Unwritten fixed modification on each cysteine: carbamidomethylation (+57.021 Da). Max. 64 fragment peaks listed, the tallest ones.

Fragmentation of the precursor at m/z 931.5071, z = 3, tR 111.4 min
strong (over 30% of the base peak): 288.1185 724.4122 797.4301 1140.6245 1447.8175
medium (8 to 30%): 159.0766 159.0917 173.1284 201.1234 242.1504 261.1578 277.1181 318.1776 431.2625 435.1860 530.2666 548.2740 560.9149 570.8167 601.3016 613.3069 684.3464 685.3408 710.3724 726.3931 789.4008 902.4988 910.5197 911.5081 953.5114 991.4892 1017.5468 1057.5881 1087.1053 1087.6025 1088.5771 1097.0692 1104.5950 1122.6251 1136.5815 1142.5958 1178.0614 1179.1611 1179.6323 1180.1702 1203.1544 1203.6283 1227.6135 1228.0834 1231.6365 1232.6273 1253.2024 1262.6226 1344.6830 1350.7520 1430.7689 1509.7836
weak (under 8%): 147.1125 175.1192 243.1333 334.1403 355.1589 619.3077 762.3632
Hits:
1) TGEFLAFQTVHLPPLPEQLLELGNK picked at isotope +1 (0.90)
Calculated mass: 2790.4956 Da
Matched intensity: 56%
Bonds covered: 12 of 24
Protein's organism: Homo sapiens
Stretches of unproven order: T1-G2, F7-L12, P14-L15, P16-E21
Ion assignments: y(1) = 147.1125; b(2) = 159.0766; int. TV-CO = 173.1284; int. TV = 201.1234; int. QL = 242.1504; int. LE = 243.1333; y(2) = 261.1578; int. EF = 277.1181; b(3) = 288.1185; y(3) = 318.1776; int. GEF = 334.1403; int. PEQ = 355.1589; y(4) = 431.2625; b(4) = 435.1860; b(5)-H2O = 530.2666; b(5) = 548.2740; y(10)^2 = 570.8167; b(6)-H2O = 601.3016; b(6) = 619.3077; int. PEQLLE = 710.3724; y(13)^2 = 724.4122; y(19)^2 = 1087.1053; y(19)^2 M+1 = 1087.6025; y(20)^2 = 1122.6251; y(10) = 1140.6245; y(21)^2 = 1179.1611; b(12) = 1344.6830; y(12) = 1350.7520; y(13) = 1447.8175

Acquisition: Material from Homo sapiens was analysed. Proteolytic enzyme: trypsin. Fragmentation by HCD.